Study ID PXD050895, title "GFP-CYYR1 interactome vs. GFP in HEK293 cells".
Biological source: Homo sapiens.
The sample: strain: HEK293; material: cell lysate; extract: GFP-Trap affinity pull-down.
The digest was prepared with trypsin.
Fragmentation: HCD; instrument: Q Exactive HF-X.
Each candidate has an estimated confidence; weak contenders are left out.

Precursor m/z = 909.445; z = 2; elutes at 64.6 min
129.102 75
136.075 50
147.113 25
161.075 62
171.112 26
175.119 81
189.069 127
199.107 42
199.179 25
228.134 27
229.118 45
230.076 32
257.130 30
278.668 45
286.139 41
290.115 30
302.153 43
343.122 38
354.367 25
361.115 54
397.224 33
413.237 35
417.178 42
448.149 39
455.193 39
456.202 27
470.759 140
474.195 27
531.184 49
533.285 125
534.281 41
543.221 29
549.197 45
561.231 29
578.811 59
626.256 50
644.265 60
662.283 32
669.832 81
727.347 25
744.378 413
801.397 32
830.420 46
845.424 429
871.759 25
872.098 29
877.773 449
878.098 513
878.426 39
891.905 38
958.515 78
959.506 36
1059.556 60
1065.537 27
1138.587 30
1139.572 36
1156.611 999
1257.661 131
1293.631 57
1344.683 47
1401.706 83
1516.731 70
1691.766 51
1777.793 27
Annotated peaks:
| m/z | ion |
|---|---|
| 175.119 | y1+ |
| 533.285 | y4+ |
| 744.378 | y6+ |
| 845.424 | y7+ |
| 958.515 | y8+ |
| 1059.556 | y9+ |
| 1156.611 | y10+ |
| 578.811 | y10++ |
| 1257.661 | y11+ |
| 1344.683 | y12+ |
| 1401.706 | y13+ |
| 1516.731 | y14+ |
| 189.069 | b2+ |
| 302.153 | b3+ |
| 417.178 | b4+ |
| 474.195 | b5+ |
| 561.231 | b6+ |
| 662.283 | b7+ |
| 727.347 | y6-NH3+ |
| 470.759 | y8-H2O++ |
| 1138.587 | y10-H2O+ |
| 1139.572 | y10-NH3+ |
| 543.221 | b6-H2O+ |
| 644.265 | b7-H2O+ |
| 161.075 | a2+ |
| 171.112 | TP-CO internal |
| 199.107 | TP internal |
| 229.118 | ID internal |
| 286.139 | IDG internal |
| 413.237 | TPTI internal |
Match: GMIDGSTPTITPNPNFR (confidence 99%)
Chemical formula: C78H124N22O26S
Monoisotopic mass: 1816.8778 Da
Protein's organism: Homo sapiens
Precursor neutral mass: 1816.875 Da
Order taken from the database: G1-M2, P12-N13, P14-F16